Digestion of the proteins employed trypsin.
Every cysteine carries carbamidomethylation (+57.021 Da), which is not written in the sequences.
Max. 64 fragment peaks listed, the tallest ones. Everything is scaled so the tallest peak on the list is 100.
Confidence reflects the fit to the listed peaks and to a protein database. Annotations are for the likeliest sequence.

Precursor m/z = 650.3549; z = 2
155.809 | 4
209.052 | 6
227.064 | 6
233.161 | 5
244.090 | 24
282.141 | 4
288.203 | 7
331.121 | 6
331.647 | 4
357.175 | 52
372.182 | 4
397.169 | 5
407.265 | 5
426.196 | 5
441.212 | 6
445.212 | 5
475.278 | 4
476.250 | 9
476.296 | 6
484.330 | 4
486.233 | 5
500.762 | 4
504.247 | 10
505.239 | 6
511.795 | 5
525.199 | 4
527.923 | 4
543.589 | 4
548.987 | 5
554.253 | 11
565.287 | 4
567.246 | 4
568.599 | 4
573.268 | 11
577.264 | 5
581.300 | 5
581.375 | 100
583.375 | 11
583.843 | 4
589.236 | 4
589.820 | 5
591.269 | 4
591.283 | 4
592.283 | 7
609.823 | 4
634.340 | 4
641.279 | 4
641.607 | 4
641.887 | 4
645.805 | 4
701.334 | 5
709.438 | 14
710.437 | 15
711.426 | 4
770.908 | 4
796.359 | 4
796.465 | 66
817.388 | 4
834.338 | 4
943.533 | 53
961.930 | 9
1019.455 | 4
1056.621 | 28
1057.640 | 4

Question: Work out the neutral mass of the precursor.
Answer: The expression (m/z − 1.00728) × 2 evaluates to 1298.695 Da.

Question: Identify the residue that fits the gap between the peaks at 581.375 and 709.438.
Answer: For a gap of 128.063, the match is glutamine (Q), with residue mass 128.059.

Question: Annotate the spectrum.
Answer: 288.203: y2 +LR; 484.330: y4 +PV; 581.375: y5 +P; 709.438: y6 +Q; 796.465: y7 +S; 943.533: y8 +F; 1056.621: y9 +L; 244.090: b2 +DQ; 357.175: b3 +L; 504.247: b4 +F; 591.283: b5 +S; 583.843: y10-H2O 2+; 227.064: b2-NH3; 486.233: b4-H2O; 573.268: b5-H2O; 701.334: b6-H2O; 476.250: a4; 407.265: internal-PPVL

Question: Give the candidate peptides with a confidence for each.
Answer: DQLFSQPPVLR
Confidence in the match: 99%
Could also be: none

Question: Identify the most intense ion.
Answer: The ion at m/z 581.375 is y5, corresponding to the last 5 residues (PPVLR), charge 1+.

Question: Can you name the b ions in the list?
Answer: b2, b3, b4 and b5.

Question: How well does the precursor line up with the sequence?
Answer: Using the theoretical m/z of 650.3564, one obtains an error of -2.3 ppm.

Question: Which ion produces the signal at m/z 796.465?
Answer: Ion: y7. m/z: 796.465. Corresponds to the last 7 residues (SQPPVLR), charge 1+.